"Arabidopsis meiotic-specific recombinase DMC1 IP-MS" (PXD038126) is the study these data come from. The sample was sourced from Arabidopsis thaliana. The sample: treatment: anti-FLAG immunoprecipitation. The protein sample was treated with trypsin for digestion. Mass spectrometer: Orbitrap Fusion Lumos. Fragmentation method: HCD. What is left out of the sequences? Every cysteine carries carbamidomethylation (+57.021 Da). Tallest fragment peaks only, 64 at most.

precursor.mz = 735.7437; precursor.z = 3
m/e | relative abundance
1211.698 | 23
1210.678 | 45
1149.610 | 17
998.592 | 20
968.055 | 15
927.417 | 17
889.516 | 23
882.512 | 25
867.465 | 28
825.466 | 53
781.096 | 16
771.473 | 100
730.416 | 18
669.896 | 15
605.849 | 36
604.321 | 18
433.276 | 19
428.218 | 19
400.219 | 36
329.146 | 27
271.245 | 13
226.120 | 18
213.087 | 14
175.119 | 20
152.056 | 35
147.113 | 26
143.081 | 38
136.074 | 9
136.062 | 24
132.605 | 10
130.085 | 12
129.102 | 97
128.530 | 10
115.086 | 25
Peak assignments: y1 (147.113); y4 (433.276); y7 (771.473); y9 (998.592); y11 (1210.678); y11(2+) (605.849); y12(2+) (669.896); y15(2+) (825.466); y16(2+) (889.516); b2 (143.081); b4 (329.146); b5 (428.218); b9 (867.465); b12(2+) (604.321); y1-H2O (129.102); y1-NH3 (130.085); y8-NH3 (882.512); a2 (115.086); a5 (400.219); int(PD) (213.087); int(QP) (226.120)
Candidates:
1. AAEGVKPVDKPDVQPQLGTKK 0.99
Mods: none | Mass error: -3.3 ppm | Share of listed intensity explained: 75% | Cleavages seen: 10 of 20 | Measured neutral mass: 2204.209 Da | Stretches of unproven order: E3-G4, P7-D9, P11-D12, V13-Q14, P15-L17, G18-K20